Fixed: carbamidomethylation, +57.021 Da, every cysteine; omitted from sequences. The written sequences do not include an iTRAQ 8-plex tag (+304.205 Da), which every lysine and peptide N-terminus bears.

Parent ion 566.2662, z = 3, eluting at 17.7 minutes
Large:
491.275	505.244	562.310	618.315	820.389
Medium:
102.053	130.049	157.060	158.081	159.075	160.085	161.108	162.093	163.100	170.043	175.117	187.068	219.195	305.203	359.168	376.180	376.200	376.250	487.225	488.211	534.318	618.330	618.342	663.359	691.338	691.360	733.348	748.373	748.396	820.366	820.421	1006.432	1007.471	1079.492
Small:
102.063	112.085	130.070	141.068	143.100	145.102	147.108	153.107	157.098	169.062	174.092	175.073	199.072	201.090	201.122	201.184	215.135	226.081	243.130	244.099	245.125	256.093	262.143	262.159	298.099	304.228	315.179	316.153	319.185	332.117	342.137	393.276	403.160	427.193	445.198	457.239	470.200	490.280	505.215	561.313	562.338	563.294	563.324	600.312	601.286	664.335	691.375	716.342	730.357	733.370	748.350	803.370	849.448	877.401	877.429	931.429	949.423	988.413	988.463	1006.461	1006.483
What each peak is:
175.117: y1
245.125: y2-NH3
316.153: SDL internal
359.168: y3-NH3
376.200: y3
376.250: b1
487.225: y4-H2O
488.211: y4-NH3
491.275: b2
505.244: y4
534.318: a3
562.310: b3
600.312: y5-H2O
601.286: y5-NH3
618.315: y5
663.359: a4
691.360: b4
730.357: b5-H2O
733.348: y6
748.373: b5
820.389: y7
877.429: b6
931.429: y8-H2O
949.423: y8
1006.432: y9
1079.492: b8
Proposed peptides:
* ADAEGESDLENSR (0.99)
PTMs: only the fixed ones | Molecular formula: C60[13C]7H109N20[15N]O30 | Theoretical neutral mass: 1695.7854 Da | Error: -5.1 ppm | Share of listed intensity explained: 49% | Protein: Talin 1 (TLN1, A0ABI7X3Y4) | Residues: 859-871 | Neutral mass: 1695.777 Da

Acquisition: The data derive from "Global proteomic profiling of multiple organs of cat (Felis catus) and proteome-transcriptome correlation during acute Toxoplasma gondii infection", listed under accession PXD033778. Organism(s): Felis catus. Sample conditions: time: 7 days post-infection. Digested with trypsin. Instrument for these spectra: TripleTOF 5600.